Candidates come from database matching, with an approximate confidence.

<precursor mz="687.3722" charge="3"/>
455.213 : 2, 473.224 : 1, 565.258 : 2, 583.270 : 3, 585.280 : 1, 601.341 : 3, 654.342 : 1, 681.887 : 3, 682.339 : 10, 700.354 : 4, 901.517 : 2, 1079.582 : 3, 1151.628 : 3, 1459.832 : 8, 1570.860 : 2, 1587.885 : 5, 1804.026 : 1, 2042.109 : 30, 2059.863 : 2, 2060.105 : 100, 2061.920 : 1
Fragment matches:
mz,ion
1079.582,y(9)
1459.832,y(13)
1587.885,y(14)
901.517,y(15)^2+
601.341,y(15)^3+
473.224,b(3)
700.354,b(5)
1570.860,y(14)-NH3
455.213,b(3)-H2O
583.270,b(4)-H2O
682.339,b(5)-H2O
2060.105,precursor
Shortlist:
- EEK[hydroxyisobutyryl]QVPIAPLHLSLEDR (40%)
Neutral mass: 2059.095 Da

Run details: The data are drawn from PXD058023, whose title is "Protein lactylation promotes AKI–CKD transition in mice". Sampled organism(s): Mus musculus. Conditions of this sample: material: kidney. The proteins had been digested by trypsin. The instrument was timsTOF Pro. Multiply charged fragments may be listed at their singly charged m/z, since the data were charge-deconvoluted.